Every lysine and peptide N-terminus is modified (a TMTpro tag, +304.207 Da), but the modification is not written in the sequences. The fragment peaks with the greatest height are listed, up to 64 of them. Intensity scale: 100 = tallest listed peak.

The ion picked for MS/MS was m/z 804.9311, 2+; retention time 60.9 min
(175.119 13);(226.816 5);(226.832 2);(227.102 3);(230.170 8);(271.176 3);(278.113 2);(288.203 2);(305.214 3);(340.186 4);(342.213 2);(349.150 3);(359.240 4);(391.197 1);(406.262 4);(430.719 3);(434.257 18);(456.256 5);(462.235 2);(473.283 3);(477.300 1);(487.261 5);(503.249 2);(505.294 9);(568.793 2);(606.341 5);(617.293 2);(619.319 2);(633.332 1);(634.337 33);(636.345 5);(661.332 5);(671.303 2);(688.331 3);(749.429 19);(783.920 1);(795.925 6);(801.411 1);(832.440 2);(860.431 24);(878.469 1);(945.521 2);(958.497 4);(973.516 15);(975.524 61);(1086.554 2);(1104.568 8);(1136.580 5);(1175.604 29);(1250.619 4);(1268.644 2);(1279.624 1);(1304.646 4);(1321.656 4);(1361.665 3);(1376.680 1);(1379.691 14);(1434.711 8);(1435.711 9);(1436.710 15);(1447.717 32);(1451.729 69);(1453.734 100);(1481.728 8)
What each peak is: {"y1+": 175.119, "internal EP": 227.102, "y2-NH3+": 271.176, "internal YN": 278.113, "y2+": 288.203, "whole tag": 305.214, "internal PEI": 340.186, "y3-NH3+": 342.213, "internal YNA": 349.150, "y3+": 359.240, "internal IYN": 391.197, "a1+": 406.262, "b1+": 434.257, "y4-NH3+": 456.256, "internal IYNA": 462.235, "y4+": 473.283, "a2+": 477.300, "internal PEIY": 503.249, "b2+": 505.294, "a3+": 606.341, "internal PEIYN": 617.293, "y5-NH3+": 619.319, "b3+": 634.337, "y5+": 636.345, "internal PEIYNA": 688.331, "y6+": 749.429, "precursor-H2O++": 795.925, "a5+": 832.440, "b5+": 860.431, "y7+": 878.469, "a6+": 945.521, "y8-NH3+": 958.497, "b6+": 973.516, "y8+": 975.524, "y9-H2O+": 1086.554, "y9+": 1104.568, "b7+": 1136.580, "y10+": 1175.604, "b8+": 1250.619, "b9+": 1321.656}
First choice: EAEPEIYNAIR, near certain, 99%
Mods: only the fixed ones
Chemical formula: C65[13C]7H114N16[15N]2O23
Calculated monoisotopic mass: 1607.8480 Da
Bond coverage: 10 of 10

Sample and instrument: Protease used: trypsin. Analysis was carried out on Orbitrap Fusion Lumos.